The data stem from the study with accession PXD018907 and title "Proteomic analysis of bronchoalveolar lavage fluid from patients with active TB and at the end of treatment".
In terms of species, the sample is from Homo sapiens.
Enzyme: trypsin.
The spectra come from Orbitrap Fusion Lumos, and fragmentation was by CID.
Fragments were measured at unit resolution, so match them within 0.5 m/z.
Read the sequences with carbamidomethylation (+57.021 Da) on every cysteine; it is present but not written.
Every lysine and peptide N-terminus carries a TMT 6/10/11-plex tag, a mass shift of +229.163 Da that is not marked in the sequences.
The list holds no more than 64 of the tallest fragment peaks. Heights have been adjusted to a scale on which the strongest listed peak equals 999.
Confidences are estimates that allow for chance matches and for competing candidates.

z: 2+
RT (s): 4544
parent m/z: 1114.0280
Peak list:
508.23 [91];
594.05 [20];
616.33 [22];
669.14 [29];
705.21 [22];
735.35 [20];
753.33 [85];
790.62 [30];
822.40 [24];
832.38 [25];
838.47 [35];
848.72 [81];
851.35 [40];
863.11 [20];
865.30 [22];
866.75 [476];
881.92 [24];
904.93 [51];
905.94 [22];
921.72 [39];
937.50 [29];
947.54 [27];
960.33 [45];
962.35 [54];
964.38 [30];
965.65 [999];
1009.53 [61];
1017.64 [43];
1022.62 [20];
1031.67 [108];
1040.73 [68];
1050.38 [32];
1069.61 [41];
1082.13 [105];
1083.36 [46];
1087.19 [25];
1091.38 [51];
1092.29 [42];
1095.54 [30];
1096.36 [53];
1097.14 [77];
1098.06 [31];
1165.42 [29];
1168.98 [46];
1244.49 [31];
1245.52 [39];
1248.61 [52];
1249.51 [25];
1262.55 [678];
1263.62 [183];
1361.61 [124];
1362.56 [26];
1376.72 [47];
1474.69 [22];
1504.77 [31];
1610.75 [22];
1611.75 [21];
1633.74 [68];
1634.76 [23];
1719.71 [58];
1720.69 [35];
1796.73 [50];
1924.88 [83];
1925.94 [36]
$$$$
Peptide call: YDGSTIVPGEQGAEYQHF, 0.99
Chemical formula: C97[13C]4H144N23[15N]O33; Bonds covered: 12 of 17; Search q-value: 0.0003; Source protein: Coactosin-like protein (COTL1, Q14019); Position in protein: 31-48; Organism: Homo sapiens; Order not fixed by the main ion series: Y1-D2, G3-T5, G9-E10, G12-A13
Identified fragments:
965.65	b(7)
1262.55	y(11)
1263.62	y(11) isotope
1361.61	y(12)
1031.67	b(17)^2+
508.23	b(2)
753.33	b(5)
1924.88	b(16)
1633.74	b(14)
1719.71	y(16)
962.35	y(8)-17
1248.61	b(10)
1091.38	y(9)-17
1796.73	b(15)
1376.72	b(11)
1092.29	y(9)-17 isotope
851.35	y(7)
1245.52	y(11)-17
1925.94	b(16) isotope
838.47	a(6)
1720.69	y(16) isotope
1504.77	b(13)
1244.49	y(11)-18
1165.42	y(10)
937.50	a(7)
947.54	b(7)-18
1362.56	y(12) isotope
1249.51	b(10) isotope
1634.76	b(14) isotope
705.21	y(5)-18
1474.69	y(13)
735.35	b(5)-18